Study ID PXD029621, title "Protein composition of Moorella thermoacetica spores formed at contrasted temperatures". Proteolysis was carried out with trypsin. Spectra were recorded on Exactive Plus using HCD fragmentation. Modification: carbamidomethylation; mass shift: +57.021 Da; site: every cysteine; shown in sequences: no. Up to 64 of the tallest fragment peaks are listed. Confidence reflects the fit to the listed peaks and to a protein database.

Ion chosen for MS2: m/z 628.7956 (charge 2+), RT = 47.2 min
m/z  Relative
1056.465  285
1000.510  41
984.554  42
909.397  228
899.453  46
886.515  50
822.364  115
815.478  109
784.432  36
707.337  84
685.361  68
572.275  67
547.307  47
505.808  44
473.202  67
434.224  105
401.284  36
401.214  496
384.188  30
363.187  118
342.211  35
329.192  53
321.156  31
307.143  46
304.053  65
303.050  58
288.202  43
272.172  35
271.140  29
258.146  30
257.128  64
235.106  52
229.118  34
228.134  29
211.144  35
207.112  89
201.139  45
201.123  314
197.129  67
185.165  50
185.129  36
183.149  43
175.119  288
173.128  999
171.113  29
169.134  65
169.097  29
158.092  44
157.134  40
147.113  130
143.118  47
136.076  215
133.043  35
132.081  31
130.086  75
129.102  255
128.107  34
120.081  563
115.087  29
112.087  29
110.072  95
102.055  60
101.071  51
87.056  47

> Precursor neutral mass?
M = (m/z − 1.00728) × 2 = 1255.577 Da.

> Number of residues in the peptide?
11 residues long.

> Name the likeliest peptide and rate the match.
SIFSDCLASEK
ID confidence: 99%
Runners-up: -

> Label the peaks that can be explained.
147.113: y1
363.187: y3
434.224: y4
547.307: y5
707.337: y6
822.364: y7
909.397: y8
1056.465: y9
201.123: b2
129.102: y1-H2O
130.086: y1-NH3
258.146: y2-H2O
173.128: a2
157.134: internal LA-CO
185.129: internal LA
207.112: internal FS-CO
235.106: internal FS
102.055: imm E
120.081: imm F
133.043: imm C(cam)

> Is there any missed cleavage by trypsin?
None present.